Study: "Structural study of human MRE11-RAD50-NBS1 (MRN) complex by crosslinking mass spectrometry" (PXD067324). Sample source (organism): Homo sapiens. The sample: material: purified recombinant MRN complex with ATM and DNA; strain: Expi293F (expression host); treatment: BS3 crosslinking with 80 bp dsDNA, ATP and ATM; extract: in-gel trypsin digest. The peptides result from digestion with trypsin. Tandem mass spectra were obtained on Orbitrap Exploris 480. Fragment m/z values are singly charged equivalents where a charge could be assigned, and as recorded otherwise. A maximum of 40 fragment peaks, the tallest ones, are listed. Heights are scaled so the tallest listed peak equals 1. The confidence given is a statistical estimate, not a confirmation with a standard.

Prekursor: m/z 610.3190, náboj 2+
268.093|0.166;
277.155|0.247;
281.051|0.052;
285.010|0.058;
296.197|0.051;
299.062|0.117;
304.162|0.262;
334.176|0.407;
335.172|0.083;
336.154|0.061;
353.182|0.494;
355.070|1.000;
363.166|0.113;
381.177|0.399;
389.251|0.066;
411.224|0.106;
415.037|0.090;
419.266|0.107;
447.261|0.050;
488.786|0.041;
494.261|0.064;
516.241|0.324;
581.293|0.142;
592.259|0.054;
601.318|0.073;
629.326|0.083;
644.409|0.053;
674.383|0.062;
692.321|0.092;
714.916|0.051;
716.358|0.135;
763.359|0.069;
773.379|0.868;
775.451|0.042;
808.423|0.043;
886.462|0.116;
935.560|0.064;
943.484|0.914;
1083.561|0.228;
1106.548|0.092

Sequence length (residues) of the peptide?
The peptide has 11 residues.

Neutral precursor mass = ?
1218.623 Da, where the mass equals 2 times (m/z − 1.00728).

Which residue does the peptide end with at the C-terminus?
The residue is arginine (R).

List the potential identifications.
LYGLGSIPDER
Confidence in the match: 0.99

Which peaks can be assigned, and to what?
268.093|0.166 ?;
277.155|0.247 b2;
281.051|0.052 ?;
285.010|0.058 ?;
296.197|0.051 ?;
299.062|0.117 ?;
304.162|0.262 y2;
334.176|0.407 b3;
335.172|0.083 ?;
336.154|0.061 ?;
353.182|0.494 ?;
355.070|1.000 ?;
363.166|0.113 ?;
381.177|0.399 ?;
389.251|0.066 ?;
411.224|0.106 ?;
415.037|0.090 ?;
419.266|0.107 a4;
447.261|0.050 b4;
488.786|0.041 ?;
494.261|0.064 ?;
516.241|0.324 y4;
581.293|0.142 ?;
592.259|0.054 ?;
601.318|0.073 p-H2O 2+;
629.326|0.083 y5;
644.409|0.053 ?;
674.383|0.062 ?;
692.321|0.092 ?;
714.916|0.051 ?;
716.358|0.135 y6;
763.359|0.069 ?;
773.379|0.868 y7;
775.451|0.042 ?;
808.423|0.043 ?;
886.462|0.116 y8;
935.560|0.064 ?;
943.484|0.914 y9;
1083.561|0.228 ?;
1106.548|0.092 y10

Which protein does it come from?
Double-strand break repair protein MRE11 (MRE11, P49959), residues 178 to 188.

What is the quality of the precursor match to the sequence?
Computed m/z 610.3195, giving -0.8 ppm error.

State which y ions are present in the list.
y2, y4, y5, y6, y7, y8, y9 and y10.

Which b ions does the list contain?
b2, b3 and b4.